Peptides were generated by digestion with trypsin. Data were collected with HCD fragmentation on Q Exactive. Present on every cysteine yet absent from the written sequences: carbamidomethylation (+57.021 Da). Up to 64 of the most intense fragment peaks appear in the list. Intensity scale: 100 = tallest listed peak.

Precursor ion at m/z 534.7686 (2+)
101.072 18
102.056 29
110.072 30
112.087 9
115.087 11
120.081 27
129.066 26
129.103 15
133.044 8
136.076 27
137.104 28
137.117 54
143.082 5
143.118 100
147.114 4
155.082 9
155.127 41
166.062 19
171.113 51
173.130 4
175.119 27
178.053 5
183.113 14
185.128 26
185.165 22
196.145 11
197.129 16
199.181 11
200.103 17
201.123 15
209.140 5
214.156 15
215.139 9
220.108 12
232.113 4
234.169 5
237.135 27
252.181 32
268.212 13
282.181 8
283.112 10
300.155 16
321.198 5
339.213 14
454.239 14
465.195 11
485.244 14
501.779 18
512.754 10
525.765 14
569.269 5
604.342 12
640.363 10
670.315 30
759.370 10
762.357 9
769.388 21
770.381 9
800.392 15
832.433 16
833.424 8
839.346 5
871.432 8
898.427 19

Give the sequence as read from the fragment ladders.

Charge 2+ and m/z 534.7686 put the neutral mass of the precursor at 1067.523 Da.

With water plus a proton (19.018) as the starting point, the y ladder from the C-terminus reads:
y1 155.127: +136.109 = K(+8.01)
y2 252.181: +97.054 = P
y3 339.213: +87.032 = S
y4 454.239: +115.026 = D
y5 569.269: +115.030 = D
y6 670.315: +101.046 = T
y7 769.388: +99.073 = V
y8 898.427: +129.039 = E
Gap from the last y ion to MH+: 170.10 = a gap that may be A + V, or G + L/I (this step gives no order)

Start at 1.007 (a proton) and follow the b series from the N-terminus:
b2 171.113: +170.106 = a gap that may be A + V, or G + L/I (this step gives no order)
b3 300.155: +129.042 = E

So far the sequence reads [170.106]EVTDDSPK[+8.0142], with masses in place of the unread parts.

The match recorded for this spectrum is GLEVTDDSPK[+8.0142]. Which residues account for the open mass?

170.106 = GL (calculated 170.106)
Total: 1067.523 Da calculated, 1067.523 Da from the precursor.

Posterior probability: 99%
Ions assigned: 143.118 a_2 | 137.117 y_1-H2O | 171.113 b_2 | 155.127 y_1 | 252.181 y_2 | 670.315 y_6 | 102.056 E immonium | 769.388 y_7 | 898.427 y_8 | 300.155 b_3 | 454.239 y_4 | 525.765 prec-H2O 2+ | 339.213 y_3 | 234.169 y_2-H2O | 569.269 y_5 | 321.198 y_3-H2O